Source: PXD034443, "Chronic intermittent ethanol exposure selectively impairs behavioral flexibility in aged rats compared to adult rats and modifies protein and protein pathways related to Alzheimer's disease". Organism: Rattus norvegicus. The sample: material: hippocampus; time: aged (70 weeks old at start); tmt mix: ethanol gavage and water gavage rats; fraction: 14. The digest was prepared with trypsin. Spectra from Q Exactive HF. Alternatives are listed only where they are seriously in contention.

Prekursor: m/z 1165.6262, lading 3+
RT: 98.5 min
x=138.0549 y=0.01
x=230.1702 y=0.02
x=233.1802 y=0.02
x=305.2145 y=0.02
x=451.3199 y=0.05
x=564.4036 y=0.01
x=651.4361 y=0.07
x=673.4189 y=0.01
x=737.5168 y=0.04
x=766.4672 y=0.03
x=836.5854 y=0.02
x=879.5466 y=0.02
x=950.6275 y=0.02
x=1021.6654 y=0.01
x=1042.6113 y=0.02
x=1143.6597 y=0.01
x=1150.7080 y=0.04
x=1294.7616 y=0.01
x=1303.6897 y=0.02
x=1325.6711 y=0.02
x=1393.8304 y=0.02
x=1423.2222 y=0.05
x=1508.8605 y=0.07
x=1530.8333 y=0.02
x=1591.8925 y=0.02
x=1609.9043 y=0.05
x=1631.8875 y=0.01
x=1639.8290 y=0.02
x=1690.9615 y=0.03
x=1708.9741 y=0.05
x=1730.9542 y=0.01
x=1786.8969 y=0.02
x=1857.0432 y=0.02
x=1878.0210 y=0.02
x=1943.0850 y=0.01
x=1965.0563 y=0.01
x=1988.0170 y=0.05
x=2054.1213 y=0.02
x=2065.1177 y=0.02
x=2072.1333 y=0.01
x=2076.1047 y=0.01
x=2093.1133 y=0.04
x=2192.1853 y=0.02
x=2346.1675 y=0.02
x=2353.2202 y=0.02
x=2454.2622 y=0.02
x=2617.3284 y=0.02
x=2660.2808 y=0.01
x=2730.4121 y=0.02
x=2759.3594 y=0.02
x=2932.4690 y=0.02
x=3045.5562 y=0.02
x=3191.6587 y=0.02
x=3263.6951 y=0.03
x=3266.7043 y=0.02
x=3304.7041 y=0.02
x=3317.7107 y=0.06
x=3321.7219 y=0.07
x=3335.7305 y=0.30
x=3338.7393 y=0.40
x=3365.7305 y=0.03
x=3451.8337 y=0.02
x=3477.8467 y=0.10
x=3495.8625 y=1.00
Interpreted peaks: -
Top candidate: no confident match